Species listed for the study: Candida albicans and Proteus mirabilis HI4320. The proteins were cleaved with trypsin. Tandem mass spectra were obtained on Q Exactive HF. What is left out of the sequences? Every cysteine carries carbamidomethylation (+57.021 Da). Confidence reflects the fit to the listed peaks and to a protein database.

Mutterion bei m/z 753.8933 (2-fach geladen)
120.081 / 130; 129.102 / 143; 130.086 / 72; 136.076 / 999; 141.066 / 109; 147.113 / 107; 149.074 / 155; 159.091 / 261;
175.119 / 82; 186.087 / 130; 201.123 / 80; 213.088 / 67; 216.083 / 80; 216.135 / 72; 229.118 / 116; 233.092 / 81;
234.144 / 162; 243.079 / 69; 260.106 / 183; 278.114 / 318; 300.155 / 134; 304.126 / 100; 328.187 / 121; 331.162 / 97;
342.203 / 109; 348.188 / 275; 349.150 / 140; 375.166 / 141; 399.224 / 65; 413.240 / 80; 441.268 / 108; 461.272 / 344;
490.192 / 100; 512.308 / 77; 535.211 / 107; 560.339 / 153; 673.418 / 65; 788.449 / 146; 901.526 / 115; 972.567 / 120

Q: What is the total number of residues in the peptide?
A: Residues: 14.

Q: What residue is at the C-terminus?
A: The residue is lysine (K).

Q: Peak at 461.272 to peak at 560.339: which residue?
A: The residue matching the gap of 99.067 is valine (V), residue mass 99.068.

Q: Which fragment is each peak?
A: y_1 (147.113), y_2 (234.144), y_3 (348.188), y_4 (461.272), y_5 (560.339), y_6 (673.418), y_7 (788.449), y_8 (901.526), y_9 (972.567), b_5 (535.211), y_1-H2O (129.102), y_1-NH3 (130.086), y_2-H2O (216.135), y_3-NH3 (331.162), NA internal (186.087), ID-CO internal (201.123), ID internal (229.118), YN internal (278.114), AID internal (300.155), DIV internal (328.187), IDI internal (342.203), YNA internal (349.150), AIDI internal (413.240), IDIV internal (441.268), imm Y (136.076)

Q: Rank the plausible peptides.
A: ADYNAAIDIVLNSK
Estimated confidence: 99%
Other candidates: none in contention